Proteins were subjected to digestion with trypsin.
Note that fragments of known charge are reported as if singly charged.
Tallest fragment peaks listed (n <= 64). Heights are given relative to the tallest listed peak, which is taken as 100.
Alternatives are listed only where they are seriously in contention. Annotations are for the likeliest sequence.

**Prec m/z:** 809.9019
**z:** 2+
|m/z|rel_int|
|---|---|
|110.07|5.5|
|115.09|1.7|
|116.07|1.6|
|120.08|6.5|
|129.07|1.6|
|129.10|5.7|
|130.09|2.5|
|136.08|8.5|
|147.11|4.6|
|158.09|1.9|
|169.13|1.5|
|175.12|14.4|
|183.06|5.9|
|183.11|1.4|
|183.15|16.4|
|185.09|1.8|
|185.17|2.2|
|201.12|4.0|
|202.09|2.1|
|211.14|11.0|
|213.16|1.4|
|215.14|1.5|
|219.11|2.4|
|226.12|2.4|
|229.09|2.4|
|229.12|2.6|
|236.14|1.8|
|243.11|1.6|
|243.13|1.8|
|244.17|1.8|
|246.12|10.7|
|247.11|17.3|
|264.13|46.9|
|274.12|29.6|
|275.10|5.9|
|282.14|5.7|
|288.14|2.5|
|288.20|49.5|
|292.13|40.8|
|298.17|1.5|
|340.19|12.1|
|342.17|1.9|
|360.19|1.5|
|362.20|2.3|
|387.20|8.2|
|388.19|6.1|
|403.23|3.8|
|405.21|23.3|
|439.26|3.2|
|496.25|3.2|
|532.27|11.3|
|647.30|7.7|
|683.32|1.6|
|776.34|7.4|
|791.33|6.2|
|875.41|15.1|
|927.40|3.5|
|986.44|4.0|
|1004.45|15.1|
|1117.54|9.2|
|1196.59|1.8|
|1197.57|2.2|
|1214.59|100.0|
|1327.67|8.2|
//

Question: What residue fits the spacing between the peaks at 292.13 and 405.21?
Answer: Taking the difference yields 113.08, in agreement with leucine or isoleucine (L/I), residue mass 113.08.

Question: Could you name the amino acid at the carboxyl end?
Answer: Arginine, R.

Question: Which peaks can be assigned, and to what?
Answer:
mz,ion
175.12,y1
288.20,y2
403.23,y3
532.27,y4
647.30,y5
776.34,y6
875.41,y7
1004.45,y8
1117.54,y9
1214.59,y10
1327.67,y11
292.13,b2
405.21,b3
158.09,y1-17
986.44,y8-18
1196.59,y10-18
1197.57,y10-17
274.12,b2-18
387.20,b3-18
388.19,b3-17
264.13,a2
183.15,int(IP-28)
201.12,int(EV-28)
211.14,int(IP)
215.14,int(LE-28)
229.12,int(EV)
243.13,int(LE)
340.19,int(PLE)
439.26,int(PLEV)
683.32,int(PLEVED)
136.08,Imm-Y

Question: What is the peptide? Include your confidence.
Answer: QYIPLEVEDEDLR
Conf.: 99%